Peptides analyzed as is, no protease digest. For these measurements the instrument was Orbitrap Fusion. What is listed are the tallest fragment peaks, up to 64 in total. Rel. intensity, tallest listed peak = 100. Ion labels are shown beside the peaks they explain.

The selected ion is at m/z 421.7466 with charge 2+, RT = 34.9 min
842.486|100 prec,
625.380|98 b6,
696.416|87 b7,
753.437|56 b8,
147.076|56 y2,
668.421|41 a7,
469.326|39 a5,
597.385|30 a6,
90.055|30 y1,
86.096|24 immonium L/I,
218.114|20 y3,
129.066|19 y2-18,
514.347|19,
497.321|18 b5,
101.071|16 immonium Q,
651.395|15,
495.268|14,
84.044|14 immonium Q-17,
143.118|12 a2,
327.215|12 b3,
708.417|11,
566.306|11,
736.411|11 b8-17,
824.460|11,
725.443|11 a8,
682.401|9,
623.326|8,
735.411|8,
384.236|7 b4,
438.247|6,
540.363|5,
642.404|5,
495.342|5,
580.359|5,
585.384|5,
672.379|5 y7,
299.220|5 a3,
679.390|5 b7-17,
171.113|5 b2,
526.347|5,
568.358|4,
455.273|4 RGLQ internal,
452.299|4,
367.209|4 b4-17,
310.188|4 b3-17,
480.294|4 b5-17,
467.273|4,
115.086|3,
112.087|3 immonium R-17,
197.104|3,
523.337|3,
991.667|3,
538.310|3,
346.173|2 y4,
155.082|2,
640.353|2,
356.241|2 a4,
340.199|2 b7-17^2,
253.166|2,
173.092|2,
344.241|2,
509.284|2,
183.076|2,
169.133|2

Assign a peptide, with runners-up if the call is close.
GLRGLQAGA
Confidence: near certain
Lower-ranked matches: n/a

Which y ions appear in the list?
y1, y2, y3, y4 and y7.

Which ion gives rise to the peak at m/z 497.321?
The identity of the m/z 497.321 peak is b5: the first 5 residues (GLRGL), charge 1+.

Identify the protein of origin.
Dipeptidyl peptidase 2 (DPP7, Q9UHL4), residues 15 to 23.